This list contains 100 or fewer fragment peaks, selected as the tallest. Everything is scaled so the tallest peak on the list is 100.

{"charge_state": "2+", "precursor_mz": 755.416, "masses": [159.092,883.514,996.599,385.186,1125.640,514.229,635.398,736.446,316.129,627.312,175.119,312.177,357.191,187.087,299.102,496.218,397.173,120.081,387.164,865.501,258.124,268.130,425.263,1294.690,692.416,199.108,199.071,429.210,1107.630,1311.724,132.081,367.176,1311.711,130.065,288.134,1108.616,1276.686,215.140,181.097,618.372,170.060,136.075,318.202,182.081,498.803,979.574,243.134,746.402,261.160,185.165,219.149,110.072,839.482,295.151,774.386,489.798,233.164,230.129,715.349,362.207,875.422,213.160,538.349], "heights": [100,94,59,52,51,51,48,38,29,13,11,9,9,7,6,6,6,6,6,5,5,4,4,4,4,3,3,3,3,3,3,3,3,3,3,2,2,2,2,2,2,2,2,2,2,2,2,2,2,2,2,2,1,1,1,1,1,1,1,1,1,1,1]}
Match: [+27.9949]-VAWEIFTPLLHR
Reliability: highly likely
Modifications: formylation on the N-terminus | Formula: C73H108N18O17 | Theoretical neutral mass: 1508.8140 Da | Backbone bonds with an ion: 10 of 11 | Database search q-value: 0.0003 | Order taken from the database: V1-A2
Annotation: 110.072 (immonium H), 120.081 (immonium F), 159.092 (immonium W), 175.119 (y1), 181.097 (b2-H2O), 199.108 (b2), 215.140 (EI-CO internal), 230.129 (AW-CO internal), 233.164 (IF-CO internal), 243.134 (EI internal), 258.124 (AW internal), 261.160 (IF internal), 288.134 (WE-CO internal), 295.151 (y2-NH3), 312.177 (y2), 316.129 (WE internal), 357.191 (a3), 362.207 (IFT internal), 367.176 (b3-H2O), 385.186 (b3), 387.164 (AWE internal), 425.263 (y3), 429.210 (WEI internal), 489.798 (y8-H2O(2+)), 496.218 (b4-H2O), 498.803 (y8(2+)), 514.229 (b4), 538.349 (y4), 618.372 (y5-NH3), 627.312 (b5), 635.398 (y5), 736.446 (y6), 746.402 (precursor-H2O(2+)), 774.386 (b6), 865.501 (y7-H2O), 875.422 (b7), 883.514 (y7), 979.574 (y8-NH3), 996.599 (y8), 1107.630 (y9-H2O), 1108.616 (y9-NH3), 1125.640 (y9), 1294.690 (y10-NH3), 1311.724 (y10)

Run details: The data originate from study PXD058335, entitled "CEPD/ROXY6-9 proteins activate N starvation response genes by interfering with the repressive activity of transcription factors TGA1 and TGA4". The sample comes from Arabidopsis thaliana. Recorded for this sample: strain: Col-0; material: root; treatment: biotin 150 µM, 1 h; extract: streptavidin pull-down of biotinylated proteins. Digest: trypsin. Mass spectrometer: Q Exactive HF. Charge deconvolution was applied to those fragments whose charge was readable.